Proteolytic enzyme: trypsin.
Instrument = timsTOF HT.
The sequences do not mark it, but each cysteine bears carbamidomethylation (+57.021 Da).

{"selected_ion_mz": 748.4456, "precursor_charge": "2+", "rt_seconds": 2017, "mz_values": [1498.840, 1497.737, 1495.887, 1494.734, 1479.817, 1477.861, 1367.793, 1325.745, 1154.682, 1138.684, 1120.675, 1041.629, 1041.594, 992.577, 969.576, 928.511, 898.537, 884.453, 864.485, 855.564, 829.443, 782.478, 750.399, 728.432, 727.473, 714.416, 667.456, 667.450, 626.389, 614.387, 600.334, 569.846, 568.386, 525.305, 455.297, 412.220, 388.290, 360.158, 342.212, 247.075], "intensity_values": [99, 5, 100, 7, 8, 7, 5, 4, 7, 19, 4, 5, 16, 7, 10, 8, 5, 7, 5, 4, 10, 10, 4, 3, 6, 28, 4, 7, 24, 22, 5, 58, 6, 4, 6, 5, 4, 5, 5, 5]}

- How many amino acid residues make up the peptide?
  The peptide has 13 residues.

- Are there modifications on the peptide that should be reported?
  The answer is no.

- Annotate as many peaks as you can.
  y6 (714.42), y7 (829.44), y8 (928.51), y9 (1041.59), y10 (1154.68), y12 (1367.79), b3 (342.21), b4 (455.30), b5 (568.39), b6 (667.45), b7 (782.48), y5-NH3 (600.33), precursor (1495.89)

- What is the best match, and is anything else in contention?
  KNVILVDPQQTIK 0.99
Apparently also in the isolation window: MDIPADKIPELKK (2+, m/z 749.42): b2 (247.08), b3 (360.16), y3 (388.29), y5 (614.39), y6 (727.47), y7 (855.56), b8 (884.45), y9 (1041.63), y10 (1138.68)